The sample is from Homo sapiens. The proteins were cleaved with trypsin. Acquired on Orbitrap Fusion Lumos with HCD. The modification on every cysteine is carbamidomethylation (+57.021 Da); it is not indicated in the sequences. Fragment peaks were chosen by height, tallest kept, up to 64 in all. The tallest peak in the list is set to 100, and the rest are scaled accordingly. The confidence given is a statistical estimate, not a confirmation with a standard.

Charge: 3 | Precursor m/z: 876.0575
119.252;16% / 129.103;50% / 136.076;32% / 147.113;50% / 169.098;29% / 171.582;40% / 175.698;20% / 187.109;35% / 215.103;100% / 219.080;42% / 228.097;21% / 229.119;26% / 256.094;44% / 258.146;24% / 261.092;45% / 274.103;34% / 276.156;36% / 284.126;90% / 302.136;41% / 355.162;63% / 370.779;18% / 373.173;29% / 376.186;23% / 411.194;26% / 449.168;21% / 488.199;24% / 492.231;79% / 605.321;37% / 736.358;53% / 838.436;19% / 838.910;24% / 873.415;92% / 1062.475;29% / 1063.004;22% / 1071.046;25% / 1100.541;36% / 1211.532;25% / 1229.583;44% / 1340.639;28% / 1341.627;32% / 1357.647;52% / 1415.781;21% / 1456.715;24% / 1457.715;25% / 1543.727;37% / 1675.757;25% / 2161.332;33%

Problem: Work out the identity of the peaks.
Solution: y1+ = 147.113, y2+ = 276.156, y4+ = 492.231, y5+ = 605.321, y6+ = 736.358, y7+ = 873.415, y9+ = 1100.541, y10+ = 1229.583, y11+ = 1357.647, y12+ = 1456.715, b2+ = 215.103, b3+ = 302.136, b4+ = 373.173, y1-H2O+ = 129.103, y2-H2O+ = 258.146, b3-H2O+ = 284.126, b4-H2O+ = 355.162, a2+ = 187.109, int(SM) = 219.080, int(DSA-H2O) = 256.094, int(ME) = 261.092, int(DSA) = 274.103, int(METS) = 449.168, y12+ M+1 = 1457.715

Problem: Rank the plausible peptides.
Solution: VDSAMETSMMSVQENIHMLSEEK [secure, 99%]

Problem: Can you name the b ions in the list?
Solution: b2, b3 and b4.

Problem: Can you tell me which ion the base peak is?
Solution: Ion b2+ is the peak at m/z 215.103: the first 2 residues (VD), charge 1+.

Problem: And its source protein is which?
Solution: RB1-inducible coiled-coil protein 1 (RB1CC1, Q8TDY2), residues 1434 to 1456.